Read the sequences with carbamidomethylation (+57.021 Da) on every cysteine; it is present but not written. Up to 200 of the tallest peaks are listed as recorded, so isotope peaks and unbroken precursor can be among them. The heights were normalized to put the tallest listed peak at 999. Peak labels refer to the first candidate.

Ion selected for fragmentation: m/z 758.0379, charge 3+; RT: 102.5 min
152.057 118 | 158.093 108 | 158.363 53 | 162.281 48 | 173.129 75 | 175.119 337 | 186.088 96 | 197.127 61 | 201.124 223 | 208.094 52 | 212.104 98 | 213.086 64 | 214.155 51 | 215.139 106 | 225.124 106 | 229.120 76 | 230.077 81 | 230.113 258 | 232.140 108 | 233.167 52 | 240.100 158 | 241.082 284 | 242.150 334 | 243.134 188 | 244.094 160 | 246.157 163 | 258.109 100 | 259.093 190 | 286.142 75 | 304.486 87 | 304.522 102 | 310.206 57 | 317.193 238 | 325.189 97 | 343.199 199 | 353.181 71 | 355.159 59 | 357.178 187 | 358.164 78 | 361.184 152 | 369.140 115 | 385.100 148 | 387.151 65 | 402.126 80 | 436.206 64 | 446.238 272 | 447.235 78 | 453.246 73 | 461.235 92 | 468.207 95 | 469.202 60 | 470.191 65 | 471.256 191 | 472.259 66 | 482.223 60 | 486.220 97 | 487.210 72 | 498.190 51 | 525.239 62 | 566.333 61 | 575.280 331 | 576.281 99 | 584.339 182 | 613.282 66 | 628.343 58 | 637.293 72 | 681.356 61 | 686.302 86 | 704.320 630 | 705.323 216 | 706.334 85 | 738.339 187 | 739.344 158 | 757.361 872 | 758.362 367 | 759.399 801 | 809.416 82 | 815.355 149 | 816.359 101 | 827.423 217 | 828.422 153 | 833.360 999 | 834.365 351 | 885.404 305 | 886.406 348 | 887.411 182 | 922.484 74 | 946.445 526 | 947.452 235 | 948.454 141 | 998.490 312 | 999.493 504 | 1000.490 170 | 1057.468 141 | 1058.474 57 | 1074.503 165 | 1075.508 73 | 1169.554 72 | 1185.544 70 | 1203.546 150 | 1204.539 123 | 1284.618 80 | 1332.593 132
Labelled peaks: [(158.093, "y1-17"), (175.119, "y1"), (201.124, "internal-DL-28"), (212.104, "internal-QT-18"), (214.155, "a2"), (215.139, "internal-LE-28"), (225.124, "b2-17"), (229.120, "internal-DL"), (230.113, "internal-QT"), (240.100, "internal-EQ-18"), (241.082, "internal-EE-18"), (242.150, "b2"), (243.134, "internal-LE"), (244.094, "internal-QD"), (246.157, "y2"), (258.109, "internal-EQ"), (259.093, "internal-EE"), (317.193, "y3"), (325.189, "b3-18"), (343.199, "b3"), (357.178, "internal-IQD"), (369.140, "internal-EEQ-18"), (387.151, "internal-EEQ"), (446.238, "y4"), (453.246, "b4-18"), (471.256, "b4"), (472.259, "b4 13C"), (486.220, "internal-QDLE"), (566.333, "b5-18"), (575.280, "y5"), (576.281, "y5 13C"), (584.339, "b5"), (686.302, "y6-18"), (704.320, "y6"), (705.323, "y6 13C"), (809.416, "b7-18"), (815.355, "y7-18"), (816.359, "y7-18 13C"), (827.423, "b7"), (828.422, "b7 13C"), (833.360, "y7"), (834.365, "y7 13C"), (946.445, "y8"), (947.452, "y8 13C"), (948.454, "y8 13C2"), (1057.468, "y9-17"), (1058.474, "y9-17 13C"), (1074.503, "y9"), (1075.508, "y9 13C"), (1185.544, "y10-18"), (1203.546, "y10"), (1204.539, "y10 13C"), (1332.593, "y11")]
Best candidate: LQTQIQDLEEQLEEEEAAR [0.99]
Modified residues: none | Calculated monoisotopic mass: 2271.0866 Da | Mass error: +2.3 ppm | Explained intensity: 58% | Residues whose order the peaks leave open: L1-Q2, Q6-D7

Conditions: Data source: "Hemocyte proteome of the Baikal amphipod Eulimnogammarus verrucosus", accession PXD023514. Sample conditions: organism: Eulimnogammarus verrucosus; material: hemocytes. Proteins were cut into peptides with trypsin. Instrument used: Q Exactive.